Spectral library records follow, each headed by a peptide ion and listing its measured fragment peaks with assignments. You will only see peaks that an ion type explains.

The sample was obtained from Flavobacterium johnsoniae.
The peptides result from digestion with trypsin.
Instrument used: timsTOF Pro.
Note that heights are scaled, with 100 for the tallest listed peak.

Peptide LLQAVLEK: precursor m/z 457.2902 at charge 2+
258.146 13 y2-H2O
299.169 12 int QAV
389.238 28 y3
488.306 19 y4
497.347 13 a5
525.334 12 b5
541.336 8 y5-H2O
559.345 8 y5
669.391 9 y6-H2O
670.381 100 y6-NH3
687.407 69 y6
750.451 7 b7-NH3
800.491 62 y7
Probability: 99%

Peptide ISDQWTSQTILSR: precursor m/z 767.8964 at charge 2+
262.146 7 y2
316.149 11 b3
331.122 9 int SDQ
375.233 22 y3
444.208 22 b4
488.319 11 y4
517.206 17 int SDQW
589.366 25 y5
601.321 9 y10-H2O²⁺
602.294 20 a5
612.275 12 b5-H2O
630.288 27 b5
700.402 3 y6-NH3
702.846 3 y12-NH3²⁺
703.341 9 a6
713.322 11 b6-H2O
714.310 9 b6-NH3
717.422 21 y6
731.332 14 b6
759.391 29 precursor-NH3²⁺
786.447 3 y7-H2O
800.359 8 b7-H2O
804.457 62 y7
818.378 4 b7
888.486 8 y8-NH3
905.504 82 y8
928.424 4 b8-H2O
946.423 3 b8
1029.462 3 b9-H2O
1030.468 4 b9-H2O iso1
1091.584 49 y9
1142.558 6 b10-H2O
1160.557 7 b10
1202.618 5 y10-NH3
1219.646 13 y10
1334.675 15 y11
1421.687 7 y12
1534.784 100 precursor
Probability: 99%